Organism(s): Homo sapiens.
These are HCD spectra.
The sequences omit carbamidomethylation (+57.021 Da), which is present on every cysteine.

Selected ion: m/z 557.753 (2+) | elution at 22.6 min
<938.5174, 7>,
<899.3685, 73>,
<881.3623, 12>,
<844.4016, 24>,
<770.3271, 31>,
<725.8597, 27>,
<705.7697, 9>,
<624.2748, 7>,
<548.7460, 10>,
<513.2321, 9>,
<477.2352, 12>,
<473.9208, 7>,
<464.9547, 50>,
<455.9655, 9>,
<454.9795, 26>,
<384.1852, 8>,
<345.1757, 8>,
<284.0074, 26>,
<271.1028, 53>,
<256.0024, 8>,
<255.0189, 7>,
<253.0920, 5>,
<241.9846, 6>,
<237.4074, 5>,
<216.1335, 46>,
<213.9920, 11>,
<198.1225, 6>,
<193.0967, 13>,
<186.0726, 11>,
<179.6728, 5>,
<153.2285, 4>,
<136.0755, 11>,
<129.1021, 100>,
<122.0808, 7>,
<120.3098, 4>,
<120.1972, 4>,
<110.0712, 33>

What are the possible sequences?
SKEEQELHD
How sure: confident
Alternative assignments: none

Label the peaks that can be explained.
271.1028: y2 | 384.1852: y3 | 513.2321: y4 | 770.3271: y6 | 899.3685: y7 | 216.1335: b2 | 345.1757: b3 | 844.4016: b7 | 253.0920: y2-H2O | 881.3623: y7-H2O | 198.1225: b2-H2O | 548.7460: p-H2O^2 | 110.0712: immonium H